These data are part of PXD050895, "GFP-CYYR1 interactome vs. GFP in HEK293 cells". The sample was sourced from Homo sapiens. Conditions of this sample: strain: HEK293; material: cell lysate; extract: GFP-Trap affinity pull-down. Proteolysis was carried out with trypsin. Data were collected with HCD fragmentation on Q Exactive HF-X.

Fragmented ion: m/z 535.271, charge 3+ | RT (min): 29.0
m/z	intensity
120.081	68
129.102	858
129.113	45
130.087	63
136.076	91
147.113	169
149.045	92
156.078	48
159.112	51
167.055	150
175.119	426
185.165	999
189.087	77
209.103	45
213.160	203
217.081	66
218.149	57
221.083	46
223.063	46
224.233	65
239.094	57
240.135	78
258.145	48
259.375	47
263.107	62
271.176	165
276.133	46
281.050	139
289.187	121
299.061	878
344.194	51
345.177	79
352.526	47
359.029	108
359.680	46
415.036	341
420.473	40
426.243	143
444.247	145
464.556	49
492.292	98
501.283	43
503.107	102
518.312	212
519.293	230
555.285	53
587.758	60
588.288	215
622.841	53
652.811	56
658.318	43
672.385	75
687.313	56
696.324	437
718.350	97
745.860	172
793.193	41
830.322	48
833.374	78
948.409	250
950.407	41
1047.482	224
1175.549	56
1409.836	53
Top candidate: LVSEKVDDYEHAAK - secure
Calculated monoisotopic mass: 1602.7890 Da | Share of listed intensity explained: 54% | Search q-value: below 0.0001 | Protein match: mRNA cap guanine-N(7) methyltransferase (RNMT, O43148) | Protein positions: 429-442 | Measured neutral mass: 1602.791 Da | Order taken from the database: none
Identified fragments: y1-H2O = 129.102 | y1-NH3 = 130.087 | imm Y = 136.076 | y1 = 147.113 | a2 = 185.165 | b2 = 213.160 | y2 = 218.149 | y3-H2O = 271.176 | y3 = 289.187 | internal SEK = 345.177 | y6 2+ = 359.680 | y4 = 426.243 | internal VSEK = 444.247 | y12 3+ = 464.556 | y5 = 555.285 | y10 2+ = 588.288 | y11 2+ = 652.811 | b11 2+ = 658.318 | y12-H2O 2+ = 687.313 | y12 2+ = 696.324 | y6 = 718.350 | y13 2+ = 745.860 | y7 = 833.374 | y8 = 948.409 | y9 = 1047.482 | y10 = 1175.549